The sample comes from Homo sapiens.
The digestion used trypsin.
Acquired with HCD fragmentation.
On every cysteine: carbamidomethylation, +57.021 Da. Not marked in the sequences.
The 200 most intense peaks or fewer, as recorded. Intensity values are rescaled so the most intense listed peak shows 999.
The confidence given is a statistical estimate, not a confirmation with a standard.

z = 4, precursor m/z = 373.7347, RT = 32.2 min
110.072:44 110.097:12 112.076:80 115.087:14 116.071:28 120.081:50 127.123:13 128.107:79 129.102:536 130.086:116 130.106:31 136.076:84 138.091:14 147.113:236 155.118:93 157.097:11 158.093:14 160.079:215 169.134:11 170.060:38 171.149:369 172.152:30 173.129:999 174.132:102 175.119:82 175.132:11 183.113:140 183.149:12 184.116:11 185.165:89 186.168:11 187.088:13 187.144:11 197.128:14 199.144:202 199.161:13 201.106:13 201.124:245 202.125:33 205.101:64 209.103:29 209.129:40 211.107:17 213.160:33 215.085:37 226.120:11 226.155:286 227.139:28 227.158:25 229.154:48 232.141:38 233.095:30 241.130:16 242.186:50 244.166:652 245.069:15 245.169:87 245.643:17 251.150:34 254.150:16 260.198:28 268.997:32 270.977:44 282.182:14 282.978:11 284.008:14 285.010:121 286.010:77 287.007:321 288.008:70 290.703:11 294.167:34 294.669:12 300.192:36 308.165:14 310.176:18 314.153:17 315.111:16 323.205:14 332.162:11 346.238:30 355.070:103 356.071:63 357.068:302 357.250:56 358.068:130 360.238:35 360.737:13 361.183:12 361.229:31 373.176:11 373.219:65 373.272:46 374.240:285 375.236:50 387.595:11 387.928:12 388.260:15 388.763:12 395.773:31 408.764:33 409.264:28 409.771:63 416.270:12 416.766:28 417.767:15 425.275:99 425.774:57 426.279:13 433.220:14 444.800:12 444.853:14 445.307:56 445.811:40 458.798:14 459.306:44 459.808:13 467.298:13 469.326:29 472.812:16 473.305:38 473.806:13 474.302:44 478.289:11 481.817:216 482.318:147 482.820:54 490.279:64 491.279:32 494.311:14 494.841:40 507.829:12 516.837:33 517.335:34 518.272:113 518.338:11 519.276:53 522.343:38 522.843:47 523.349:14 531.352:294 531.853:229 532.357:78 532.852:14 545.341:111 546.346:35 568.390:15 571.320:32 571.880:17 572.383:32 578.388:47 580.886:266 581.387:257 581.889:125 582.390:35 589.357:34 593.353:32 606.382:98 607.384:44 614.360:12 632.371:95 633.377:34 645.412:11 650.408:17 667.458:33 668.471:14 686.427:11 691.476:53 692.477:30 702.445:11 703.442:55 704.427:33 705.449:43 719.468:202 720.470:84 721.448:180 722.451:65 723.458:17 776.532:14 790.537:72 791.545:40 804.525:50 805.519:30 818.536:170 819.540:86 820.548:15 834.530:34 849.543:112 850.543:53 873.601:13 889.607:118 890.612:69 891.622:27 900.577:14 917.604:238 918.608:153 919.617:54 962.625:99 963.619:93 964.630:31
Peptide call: MTVVVLKARHLPK
How sure: 99%
Lower-ranked matches: n/a
Bond coverage: 11 of 12
Assignments: {"147.113": "y1 +K", "244.166": "y2 +P", "357.250": "y3 +L", "494.311": "y4 +H", "650.408": "y5 +R", "721.448": "y6 +A", "361.229": "y6^2", "849.543": "y7 +K", "425.275": "y7^2", "962.625": "y8 +L", "481.817": "y8^2", "531.352": "y9^2 +V", "580.886": "y10^2 +V", "387.595": "y10^3", "233.095": "b2 +MT", "332.162": "b3 +V", "129.102": "y1-H2O", "130.086": "y1-NH3", "226.155": "y2-H2O", "227.139": "y2-NH3", "704.427": "y6-NH3", "416.766": "y7-NH3^2", "473.305": "y8-NH3^2", "522.843": "y9-NH3^2", "215.085": "b2-H2O", "314.153": "b3-H2O", "205.101": "a2", "282.182": "int TVV-H2O", "300.192": "int TVV", "469.326": "int LKAR", "478.289": "int ARHL", "110.072": "Imm-H", "130.106": "y1-H2O isotope", "227.158": "y2-H2O isotope", "245.169": "y2 isotope", "387.928": "y10^3 isotope", "388.260": "y10^3 2nd isotope", "425.774": "y7^2 isotope", "426.279": "y7^2 2nd isotope", "473.806": "y8-NH3^2 isotope", "482.318": "y8^2 isotope", "482.820": "y8^2 2nd isotope", "523.349": "y9-NH3^2 isotope", "531.853": "y9^2 isotope", "532.357": "y9^2 2nd isotope", "581.387": "y10^2 isotope", "581.889": "y10^2 2nd isotope", "582.390": "y10^2 3rd isotope", "722.451": "y6 isotope", "723.458": "y6 2nd isotope", "850.543": "y7 isotope", "963.619": "y8 isotope", "964.630": "y8 2nd isotope"}